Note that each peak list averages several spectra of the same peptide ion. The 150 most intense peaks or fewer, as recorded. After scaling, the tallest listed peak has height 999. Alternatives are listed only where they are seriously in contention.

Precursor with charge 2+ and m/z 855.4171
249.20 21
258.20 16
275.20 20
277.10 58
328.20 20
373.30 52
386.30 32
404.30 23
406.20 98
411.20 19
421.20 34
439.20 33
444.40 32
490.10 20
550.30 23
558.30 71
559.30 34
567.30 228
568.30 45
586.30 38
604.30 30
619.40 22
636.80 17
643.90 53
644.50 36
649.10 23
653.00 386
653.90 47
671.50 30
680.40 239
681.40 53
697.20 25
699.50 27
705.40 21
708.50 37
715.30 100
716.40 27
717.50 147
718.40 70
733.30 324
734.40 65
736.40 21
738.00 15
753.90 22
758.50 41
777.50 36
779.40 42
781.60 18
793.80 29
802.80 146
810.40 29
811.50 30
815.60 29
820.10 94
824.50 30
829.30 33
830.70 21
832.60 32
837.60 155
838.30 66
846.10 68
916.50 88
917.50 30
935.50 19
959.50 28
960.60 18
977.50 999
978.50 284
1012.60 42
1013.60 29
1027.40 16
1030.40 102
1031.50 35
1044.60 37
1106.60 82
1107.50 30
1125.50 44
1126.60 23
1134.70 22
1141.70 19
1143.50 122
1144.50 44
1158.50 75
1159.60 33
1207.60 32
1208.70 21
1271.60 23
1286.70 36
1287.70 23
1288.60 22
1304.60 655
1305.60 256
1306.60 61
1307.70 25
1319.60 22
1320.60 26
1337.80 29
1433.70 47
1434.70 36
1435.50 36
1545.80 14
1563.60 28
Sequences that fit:
* FEEPTEPTVIYEQK (99%)
Theoretical neutral mass: 1708.8196 Da
Explained intensity: 67%
Backbone bonds with an ion: 10 of 13
Source protein: Vacuolar transporter chaperone complex subunit 4 (vtc4, P78810)
Peak labels: 249.20: a2, 275.20: y2, 277.10: b2, 404.30: y3, 406.20: b3, 550.30: y4-NH3, 567.30: y4, 568.30: y4 M+1, 586.30: b5-H2O, 604.30: b5, 653.00: y11²⁺, 680.40: y5, 681.40: y5 M+1, 715.30: b6-H2O, 716.40: b6-H2O M+1, 717.50: y12²⁺, 733.30: b6, 734.40: b6 M+1, 779.40: y6, 959.50: y8-H2O, 960.60: y8-H2O M+1, 977.50: y8, 978.50: y8 M+1, 1030.40: b9, 1031.50: b9 M+1, 1106.60: y9, 1107.50: y9 M+1, 1125.50: b10-H2O, 1126.60: b10-H2O M+1, 1143.50: b10, 1144.50: b10 M+1, 1207.60: y10, 1208.70: y10 M+1, 1286.70: y11-H2O, 1304.60: y11, 1305.60: y11 M+1, 1433.70: y12, 1434.70: y12 M+1

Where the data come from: This one is from Schizosaccharomyces pombe. Fragmented using CID. The fragment scans are low resolution (about ±0.5 m/z).